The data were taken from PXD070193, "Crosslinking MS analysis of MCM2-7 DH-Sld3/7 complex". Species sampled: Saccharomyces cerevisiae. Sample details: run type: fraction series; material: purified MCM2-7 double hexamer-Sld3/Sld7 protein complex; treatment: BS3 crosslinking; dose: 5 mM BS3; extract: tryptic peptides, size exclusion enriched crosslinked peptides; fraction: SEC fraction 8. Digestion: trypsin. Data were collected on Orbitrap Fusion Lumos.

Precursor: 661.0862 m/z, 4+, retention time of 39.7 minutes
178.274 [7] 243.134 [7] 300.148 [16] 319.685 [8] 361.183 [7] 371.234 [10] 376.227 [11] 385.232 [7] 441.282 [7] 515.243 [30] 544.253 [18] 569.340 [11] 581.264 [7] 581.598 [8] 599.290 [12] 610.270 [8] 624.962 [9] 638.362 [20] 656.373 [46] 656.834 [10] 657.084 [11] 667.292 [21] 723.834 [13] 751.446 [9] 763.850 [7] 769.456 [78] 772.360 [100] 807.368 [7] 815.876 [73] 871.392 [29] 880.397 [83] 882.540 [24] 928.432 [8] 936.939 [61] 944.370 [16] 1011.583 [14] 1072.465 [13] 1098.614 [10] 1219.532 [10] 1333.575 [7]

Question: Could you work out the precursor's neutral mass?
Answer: The value is 2640.316 Da, the product of (m/z − 1.00728) and 4.

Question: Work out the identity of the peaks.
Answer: y3 = 361.183 | y5 = 599.290 | y5 2+ = 300.148 | y8 = 944.370 | y9 = 1072.465 | y10 = 1219.532 | y10 2+ = 610.270 | y11 = 1333.575 | y11 2+ = 667.292 | y12 2+ = 723.834 | y13 2+ = 772.360 | y13 3+ = 515.243 | y14 2+ = 815.876 | y14 3+ = 544.253 | y15 2+ = 880.397 | y16 2+ = 936.939 | y16 3+ = 624.962 | b4 = 441.282 | b5 = 569.340 | b6 = 656.373 | b7 = 769.456 | b7 2+ = 385.232 | b8 = 882.540 | b9 = 1011.583 | b10 = 1098.614 | y13-NH3 2+ = 763.850 | y14-NH3 2+ = 807.368 | y15-H2O 2+ = 871.392 | y16-NH3 2+ = 928.432 | b6-H2O = 638.362 | b6-H2O 2+ = 319.685 | b7-H2O = 751.446 | b7-H2O 2+ = 376.227 | p-NH3 4+ = 656.834 | internal-IE = 243.134 | p-NH3 4+ M+1 = 657.084

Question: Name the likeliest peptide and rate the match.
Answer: {"KAQLQSIIESPLNFKDDDTHEGR": "99%"}

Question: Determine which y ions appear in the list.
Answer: y3, y5, y8, y9, y10, y11, y12, y13, y14, y15 and y16.

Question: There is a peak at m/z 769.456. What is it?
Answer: Assignment for m/z 769.456: b7, i.e. the first 7 residues (KAQLQSI), charge 1+.

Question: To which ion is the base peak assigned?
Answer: It is y13 2+ at m/z 772.360: the last 13 residues (PLNFKDDDTHEGR), charge 2+.